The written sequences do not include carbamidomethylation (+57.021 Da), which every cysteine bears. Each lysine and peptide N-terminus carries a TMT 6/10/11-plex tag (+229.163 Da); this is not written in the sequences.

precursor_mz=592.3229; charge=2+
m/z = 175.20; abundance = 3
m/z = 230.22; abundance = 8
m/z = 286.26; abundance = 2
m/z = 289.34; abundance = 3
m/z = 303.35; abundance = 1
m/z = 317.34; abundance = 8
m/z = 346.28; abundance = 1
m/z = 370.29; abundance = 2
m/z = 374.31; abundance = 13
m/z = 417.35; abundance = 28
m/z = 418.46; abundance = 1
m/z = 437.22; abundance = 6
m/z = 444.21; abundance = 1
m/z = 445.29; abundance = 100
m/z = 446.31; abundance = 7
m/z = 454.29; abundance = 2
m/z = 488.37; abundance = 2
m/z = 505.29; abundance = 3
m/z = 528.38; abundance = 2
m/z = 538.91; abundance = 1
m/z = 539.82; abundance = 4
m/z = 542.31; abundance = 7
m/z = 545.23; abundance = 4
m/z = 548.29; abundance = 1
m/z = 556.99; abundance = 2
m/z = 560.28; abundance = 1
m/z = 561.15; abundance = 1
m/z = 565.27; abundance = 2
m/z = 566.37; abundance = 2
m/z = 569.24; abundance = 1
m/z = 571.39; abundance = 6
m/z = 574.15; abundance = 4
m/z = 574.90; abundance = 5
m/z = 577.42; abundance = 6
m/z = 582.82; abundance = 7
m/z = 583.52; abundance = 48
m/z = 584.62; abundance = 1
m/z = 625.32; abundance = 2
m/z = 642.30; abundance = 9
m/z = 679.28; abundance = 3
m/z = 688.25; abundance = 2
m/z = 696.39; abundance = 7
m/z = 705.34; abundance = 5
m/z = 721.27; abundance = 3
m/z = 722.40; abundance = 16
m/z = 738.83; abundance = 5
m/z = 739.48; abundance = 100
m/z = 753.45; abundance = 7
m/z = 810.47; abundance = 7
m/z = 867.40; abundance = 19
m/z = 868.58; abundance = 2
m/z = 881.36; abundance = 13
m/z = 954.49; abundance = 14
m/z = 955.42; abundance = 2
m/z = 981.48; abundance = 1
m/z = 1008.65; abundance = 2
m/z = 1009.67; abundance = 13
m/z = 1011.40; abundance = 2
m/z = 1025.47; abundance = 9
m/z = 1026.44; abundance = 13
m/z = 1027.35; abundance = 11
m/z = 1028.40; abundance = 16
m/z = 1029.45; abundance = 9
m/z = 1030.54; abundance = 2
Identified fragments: 175.20 -> y1 +R, 545.23 -> y5, 642.30 -> y6 +P, 739.48 -> y7 +P, 370.29 -> y7^2, 810.47 -> y8 +A, 867.40 -> y9 +G, 317.34 -> b1 +S, 374.31 -> b2 +G, 445.29 -> b3 +A, 542.31 -> b4 +P, 696.39 -> b6 +PG, 753.45 -> b7 +G, 881.36 -> b8 +Q, 1009.67 -> b9 +Q, 286.26 -> y2-NH3, 722.40 -> y7-NH3, 289.34 -> a1, 417.35 -> a3, 583.52 -> prec-H2O^2, 446.31 -> b3 M+1, 868.58 -> y9 M+1
Ranking:
#1 SGAPPGGQQR | confident, 99%
PTMs: only the fixed ones; Chemical formula: C46[13C]4H83N16[15N]O16; Theoretical neutral mass: 1182.6308 Da; Precursor mass error: +0.4 ppm; Intensity explained: 70%; Backbone bonds with an ion: 9 of 9; Protein match: Synapsin-1 (Syn1, O88935); Observed mass: 1182.631 Da; Specificity: one end was not made by the enzyme

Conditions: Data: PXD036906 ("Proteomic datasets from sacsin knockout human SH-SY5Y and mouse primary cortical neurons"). Species of origin: Mus musculus. enzyme=trypsin. Peptides were fragmented with CID. The fragment scans are low resolution (about ±0.5 m/z).